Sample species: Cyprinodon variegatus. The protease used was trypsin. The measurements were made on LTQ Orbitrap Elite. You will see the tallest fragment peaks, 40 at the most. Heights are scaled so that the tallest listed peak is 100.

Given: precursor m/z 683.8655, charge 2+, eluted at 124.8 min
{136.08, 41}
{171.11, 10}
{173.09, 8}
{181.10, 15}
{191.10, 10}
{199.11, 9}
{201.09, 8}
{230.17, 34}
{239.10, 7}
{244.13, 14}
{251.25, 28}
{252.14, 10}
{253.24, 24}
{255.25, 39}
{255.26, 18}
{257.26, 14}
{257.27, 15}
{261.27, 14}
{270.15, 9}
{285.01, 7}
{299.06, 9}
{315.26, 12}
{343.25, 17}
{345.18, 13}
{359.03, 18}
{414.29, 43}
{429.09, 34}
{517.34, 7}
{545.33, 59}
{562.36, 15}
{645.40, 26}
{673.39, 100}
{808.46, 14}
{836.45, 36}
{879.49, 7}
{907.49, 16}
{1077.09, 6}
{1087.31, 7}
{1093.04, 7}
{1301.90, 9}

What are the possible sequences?
[TMT6plex]-LAMQYAPTATA
Reliability: confident, 99%

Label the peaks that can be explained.
imm Y 136.08
internal PT-CO 171.11
y2-H2O 173.09
internal PT-H2O 181.10
y2 191.10
internal PT 199.11
intact tag 230.17
y3-H2O 244.13
internal APT-H2O 252.14
internal APT 270.15
a1 315.26
b1 343.25
y4-H2O 345.18
b2 414.29
a3 517.34
b3 545.33
a4 645.40
b4 673.39
a5 808.46
b5 836.45
a6 879.49
b6 907.49

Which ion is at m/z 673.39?
At m/z 673.39: b4, corresponding to the first 4 residues (LAMQ), charge 1+.

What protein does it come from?
Coatomer subunit epsilon (A0A3Q2G5P0), residues 292 to 302.